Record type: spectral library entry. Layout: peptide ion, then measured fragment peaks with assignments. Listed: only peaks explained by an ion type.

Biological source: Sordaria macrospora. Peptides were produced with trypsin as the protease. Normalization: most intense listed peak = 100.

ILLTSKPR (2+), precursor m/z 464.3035
(84.081 | 8) [immonium K-NH3]
(86.097 | 100) [immonium L/I]
(175.119 | 2) [y1]
(199.180 | 75) [a2]
(216.135 | 3) [int(SK)]
(227.175 | 50) [b2]
(255.144 | 2) [y2-NH3]
(272.172 | 7) [y2]
(294.677 | 10) [y5^2]
(340.258 | 4) [b3]
(342.215 | 5) [y6-H2O^2]
(351.219 | 28) [y6^2]
(398.754 | 7) [y7-H2O^2]
(400.266 | 3) [y3]
(407.761 | 17) [y7^2]
(487.298 | 26) [y4]
(570.339 | 1) [y5-H2O]
(588.346 | 60) [y5]
(683.417 | 4) [y6-H2O]
(684.401 | 3) [y6-NH3]
(701.430 | 75) [y6]
(814.509 | 9) [y7]
Conf.: 0.99